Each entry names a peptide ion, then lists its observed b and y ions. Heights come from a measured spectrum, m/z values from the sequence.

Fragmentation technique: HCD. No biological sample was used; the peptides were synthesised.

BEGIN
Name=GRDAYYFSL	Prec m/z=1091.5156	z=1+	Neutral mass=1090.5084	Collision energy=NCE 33
mass/charge | int | annotation
:-: | :-: | :-:
214.130 | 41 | b(2)
329.157 | 100 | b(3)
400.194 | 27 | b(4)
563.257 | 36 | b(5)
726.321 | 18 | b(6)
873.389 | 23 | b(7)
END

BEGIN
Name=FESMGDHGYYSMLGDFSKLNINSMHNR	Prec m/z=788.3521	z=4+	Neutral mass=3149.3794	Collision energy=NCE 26
mass/charge | int | annotation
:-: | :-: | :-:
277.118 | 25 | b(2)
730.875 | 12 | y(12)++
758.336 | 12 | y(6)
816.899 | 100 | y(14)++
873.441 | 38 | y(15)++
958.763 | 38 | y(25)+++
END

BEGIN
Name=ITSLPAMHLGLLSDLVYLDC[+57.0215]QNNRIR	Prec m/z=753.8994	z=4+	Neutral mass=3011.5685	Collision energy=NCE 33
mass/charge | int | annotation
:-: | :-: | :-:
175.119 | 17 | y(1)
215.139 | 32 | b(2)
288.203 | 3 | y(2)
302.171 | 6 | b(3)
480.743 | 44 | y(7)++
538.257 | 4 | y(8)++
558.347 | 1 | y(4)
594.799 | 4 | y(9)++
672.390 | 1 | y(5)
676.330 | 15 | y(10)++
721.384 | 3 | y(18)+++
725.865 | 11 | y(11)++
767.071 | 19 | y(19)+++
782.407 | 28 | y(12)++
800.449 | 1 | y(6)
810.751 | 8 | y(20)+++
834.430 | 6 | y(21)+++
839.920 | 7 | y(13)++
851.444 | 3 | b(8)
866.781 | 51 | y(22)+++
883.436 | 25 | y(14)++
904.476 | 6 | y(23)+++
933.486 | 5 | y(24)+++
939.978 | 19 | y(15)++
960.479 | 17 | y(7)
967.169 | 5 | y(25)+++
996.520 | 11 | y(16)++
1021.550 | 2 | b(10)
1025.031 | 100 | y(17)++
1075.506 | 1 | y(8)
1081.573 | 56 | y(18)++
1134.634 | 2 | b(11)
1150.102 | 24 | y(19)++
1215.623 | 9 | y(20)++
1251.141 | 8 | y(21)++
1299.668 | 14 | y(22)++
1563.806 | 2 | y(12)
END